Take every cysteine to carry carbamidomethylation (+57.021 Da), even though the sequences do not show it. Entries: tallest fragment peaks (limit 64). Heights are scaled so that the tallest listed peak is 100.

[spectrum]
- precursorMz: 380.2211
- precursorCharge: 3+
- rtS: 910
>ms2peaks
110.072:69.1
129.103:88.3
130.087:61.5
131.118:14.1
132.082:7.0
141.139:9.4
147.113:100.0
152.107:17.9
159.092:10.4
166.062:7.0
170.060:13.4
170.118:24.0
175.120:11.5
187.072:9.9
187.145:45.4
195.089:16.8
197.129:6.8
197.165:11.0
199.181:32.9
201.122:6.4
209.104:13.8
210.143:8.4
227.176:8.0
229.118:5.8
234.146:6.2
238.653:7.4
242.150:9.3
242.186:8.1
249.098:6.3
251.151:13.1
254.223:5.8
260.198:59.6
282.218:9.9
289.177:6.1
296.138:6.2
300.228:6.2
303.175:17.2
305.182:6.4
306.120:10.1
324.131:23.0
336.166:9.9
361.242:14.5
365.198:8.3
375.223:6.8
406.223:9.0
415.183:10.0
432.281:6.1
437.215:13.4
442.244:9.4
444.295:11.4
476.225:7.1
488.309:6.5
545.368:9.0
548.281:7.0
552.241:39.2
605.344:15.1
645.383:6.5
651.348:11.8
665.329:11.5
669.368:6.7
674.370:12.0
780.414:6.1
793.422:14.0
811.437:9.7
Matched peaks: y1 +K at 147.113 | y2 +I at 260.198 | y3 +D at 375.223 | y4 +I at 488.309 | y6 +GE at 674.370 | y7 +H at 811.437 | y7++ at 406.223 | b5 at 651.348 | y1-H2O at 129.103 | y1-NH3 at 130.087 | y2-H2O at 242.186 | y7-H2O at 793.422 | a1 at 187.145 | a2 at 300.228 | int(HGE-H2O) at 306.120 | int(HGE) at 324.131 | int(GEID) at 415.183 | int(IHGE) at 437.215 | Imm-H at 110.072
Peptide: K[+86.0368]IHGEIDIK
Assignment confidence: 0.90
Explained intensity: 53%; Source protein: Synapsin-1 (Syn1, O88935); Protein's organism: Mus musculus; Order not shown by the fragments: K1-I2, G4-E5

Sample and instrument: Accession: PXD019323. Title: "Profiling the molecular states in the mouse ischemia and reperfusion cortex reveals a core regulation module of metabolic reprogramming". Organism: Mus musculus. Proteins were cut into peptides with trypsin. Run on Q Exactive Plus, fragmented with HCD.